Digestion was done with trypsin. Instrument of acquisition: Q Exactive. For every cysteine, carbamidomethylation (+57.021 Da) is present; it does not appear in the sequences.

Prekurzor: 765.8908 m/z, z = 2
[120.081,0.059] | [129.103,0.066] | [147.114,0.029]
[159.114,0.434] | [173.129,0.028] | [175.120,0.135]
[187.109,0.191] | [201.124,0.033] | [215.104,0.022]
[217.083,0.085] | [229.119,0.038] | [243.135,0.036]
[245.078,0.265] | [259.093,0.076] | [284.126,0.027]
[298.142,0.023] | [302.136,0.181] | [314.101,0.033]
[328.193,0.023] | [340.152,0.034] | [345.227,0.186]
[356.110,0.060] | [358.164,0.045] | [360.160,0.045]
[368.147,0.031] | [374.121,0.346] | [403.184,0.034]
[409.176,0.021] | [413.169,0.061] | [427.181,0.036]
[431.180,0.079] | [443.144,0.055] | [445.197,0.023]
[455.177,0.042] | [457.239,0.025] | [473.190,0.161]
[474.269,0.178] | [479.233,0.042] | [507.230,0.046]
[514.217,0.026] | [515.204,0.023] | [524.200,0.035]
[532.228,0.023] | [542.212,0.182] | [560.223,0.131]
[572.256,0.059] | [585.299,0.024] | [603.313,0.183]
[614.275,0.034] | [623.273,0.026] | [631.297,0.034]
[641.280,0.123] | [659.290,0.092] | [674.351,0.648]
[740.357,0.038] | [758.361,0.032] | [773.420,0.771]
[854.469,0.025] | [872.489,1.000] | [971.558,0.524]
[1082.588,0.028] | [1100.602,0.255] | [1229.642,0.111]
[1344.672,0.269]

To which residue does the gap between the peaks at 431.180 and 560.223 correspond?
Between the peaks lies a gap of 129.043, matching glutamate (E), for which the residue mass is 129.043.

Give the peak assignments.
175.120 -> y1 +R | 345.227 -> y3 +GI | 474.269 -> y4 +E | 603.313 -> y5 +E | 674.351 -> y6 +A | 773.420 -> y7 +V | 872.489 -> y8 +V | 971.558 -> y9 +V | 1100.602 -> y10 +E | 1229.642 -> y11 +E | 1344.672 -> y12 +D | 187.109 -> b2 +SV | 302.136 -> b3 +D | 431.180 -> b4 +E | 560.223 -> b5 +E | 659.290 -> b6 +V | 758.361 -> b7 +V | 457.239 -> y4-17 | 585.299 -> y5-18 | 1082.588 -> y10-18 | 284.126 -> b3-18 | 413.169 -> b4-18 | 542.212 -> b5-18 | 641.280 -> b6-18 | 740.357 -> b7-18 | 159.114 -> a2 | 403.184 -> a4 | 532.228 -> a5 | 631.297 -> a6 | 201.124 -> internal-EV-28 | 215.104 -> internal-VD | 217.083 -> internal-DE-28 | 229.119 -> internal-EV | 245.078 -> internal-DE | 259.093 -> internal-EE | 340.152 -> internal-EEV-18 | 356.110 -> internal-DEE-18 | 358.164 -> internal-EEV | 374.121 -> internal-DEE | 473.190 -> internal-VDEE

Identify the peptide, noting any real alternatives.
SVDEEVVVAEEGIR - 99%

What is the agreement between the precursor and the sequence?
Compared with the calculated m/z (765.8859), the error amounts to +6.4 ppm.

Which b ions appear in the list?
b2, b3, b4, b5, b6 and b7.

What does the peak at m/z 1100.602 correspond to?
What appears at m/z 1100.602 is y10, namely the last 10 residues (EVVVAEEGIR), charge 1+.